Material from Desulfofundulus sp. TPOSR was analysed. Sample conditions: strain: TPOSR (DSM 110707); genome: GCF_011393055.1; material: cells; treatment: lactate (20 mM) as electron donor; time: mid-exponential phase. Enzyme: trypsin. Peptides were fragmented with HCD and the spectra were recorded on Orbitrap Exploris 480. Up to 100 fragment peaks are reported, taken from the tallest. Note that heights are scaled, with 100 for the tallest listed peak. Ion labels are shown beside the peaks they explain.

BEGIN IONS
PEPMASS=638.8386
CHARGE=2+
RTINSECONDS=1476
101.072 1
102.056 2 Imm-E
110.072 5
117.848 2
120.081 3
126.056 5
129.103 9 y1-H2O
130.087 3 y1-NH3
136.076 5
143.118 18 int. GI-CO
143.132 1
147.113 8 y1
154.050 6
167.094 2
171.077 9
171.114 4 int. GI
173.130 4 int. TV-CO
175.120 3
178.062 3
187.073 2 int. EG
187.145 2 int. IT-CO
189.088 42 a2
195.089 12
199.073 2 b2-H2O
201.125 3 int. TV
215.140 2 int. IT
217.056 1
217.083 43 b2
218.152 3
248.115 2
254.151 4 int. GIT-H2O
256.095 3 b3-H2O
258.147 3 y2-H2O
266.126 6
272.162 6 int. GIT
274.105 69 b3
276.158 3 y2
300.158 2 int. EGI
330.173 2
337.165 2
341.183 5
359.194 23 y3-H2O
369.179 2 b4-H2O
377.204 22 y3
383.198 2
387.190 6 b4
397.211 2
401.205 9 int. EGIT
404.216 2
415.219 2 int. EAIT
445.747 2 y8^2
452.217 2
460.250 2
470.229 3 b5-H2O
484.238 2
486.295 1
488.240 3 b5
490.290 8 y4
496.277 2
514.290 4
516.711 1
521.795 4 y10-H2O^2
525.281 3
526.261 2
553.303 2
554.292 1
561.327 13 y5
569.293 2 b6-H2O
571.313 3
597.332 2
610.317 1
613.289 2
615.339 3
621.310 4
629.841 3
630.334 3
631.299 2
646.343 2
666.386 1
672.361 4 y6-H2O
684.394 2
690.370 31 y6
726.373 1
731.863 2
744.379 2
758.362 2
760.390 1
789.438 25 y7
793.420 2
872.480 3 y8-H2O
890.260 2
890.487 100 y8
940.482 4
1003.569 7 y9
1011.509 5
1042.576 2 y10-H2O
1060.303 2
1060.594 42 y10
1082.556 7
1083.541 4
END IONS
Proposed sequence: SEGITVEAITEK [99%]
Modified residues: none
Formula: C54H93N13O22
Monoisotopic mass: 1275.6558 Da
Precursor error: +5.3 ppm
Cleavages seen: 10 of 11
Precursor neutral mass: 1275.663 Da
Order taken from the database: S1-E2